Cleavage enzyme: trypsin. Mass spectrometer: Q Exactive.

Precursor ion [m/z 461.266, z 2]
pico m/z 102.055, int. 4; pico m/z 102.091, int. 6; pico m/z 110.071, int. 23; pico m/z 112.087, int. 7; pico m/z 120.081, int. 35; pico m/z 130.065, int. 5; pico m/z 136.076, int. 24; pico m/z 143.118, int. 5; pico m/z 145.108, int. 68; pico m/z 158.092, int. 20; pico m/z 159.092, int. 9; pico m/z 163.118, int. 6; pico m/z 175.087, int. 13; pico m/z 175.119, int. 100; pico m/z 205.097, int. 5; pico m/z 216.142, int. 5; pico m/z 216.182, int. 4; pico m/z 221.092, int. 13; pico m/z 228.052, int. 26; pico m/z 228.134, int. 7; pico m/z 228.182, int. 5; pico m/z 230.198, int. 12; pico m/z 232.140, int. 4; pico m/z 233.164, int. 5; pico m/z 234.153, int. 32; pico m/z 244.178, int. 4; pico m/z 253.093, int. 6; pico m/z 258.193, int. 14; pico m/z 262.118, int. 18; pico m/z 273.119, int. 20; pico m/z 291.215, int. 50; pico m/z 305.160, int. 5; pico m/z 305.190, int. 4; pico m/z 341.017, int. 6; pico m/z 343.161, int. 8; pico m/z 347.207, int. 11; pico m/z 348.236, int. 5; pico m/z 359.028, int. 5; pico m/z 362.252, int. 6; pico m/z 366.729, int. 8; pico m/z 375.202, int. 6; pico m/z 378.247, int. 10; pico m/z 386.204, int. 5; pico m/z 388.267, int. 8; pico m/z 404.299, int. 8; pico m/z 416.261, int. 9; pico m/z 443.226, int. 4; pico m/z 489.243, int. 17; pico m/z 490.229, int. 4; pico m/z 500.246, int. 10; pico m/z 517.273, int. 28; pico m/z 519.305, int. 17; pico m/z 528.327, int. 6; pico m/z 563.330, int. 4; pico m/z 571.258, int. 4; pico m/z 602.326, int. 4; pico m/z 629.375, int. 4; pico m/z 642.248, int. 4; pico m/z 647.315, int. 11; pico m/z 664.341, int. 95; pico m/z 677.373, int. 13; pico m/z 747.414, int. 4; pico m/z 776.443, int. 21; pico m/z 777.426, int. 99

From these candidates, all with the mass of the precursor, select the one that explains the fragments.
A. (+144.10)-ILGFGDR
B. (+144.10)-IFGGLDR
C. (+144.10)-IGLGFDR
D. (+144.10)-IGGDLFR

Result: B, (+144.10)-IFGGLDR.

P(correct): 0.85
Labelled peaks:
mz,ion
112.087,Imm-R-NH3
120.081,Imm-F
145.108,tag ion
158.092,y1-NH3
175.119,y1
228.134,internal GGL
230.198,a1
258.193,b1
262.118,internal FGG
273.119,y2-NH3
343.161,internal GGLD
375.202,internal FGGL
386.204,y3-NH3
443.226,y4-NH3
500.246,y5-NH3
517.273,y5
519.305,b4
647.315,y6-NH3
664.341,y6
747.414,b6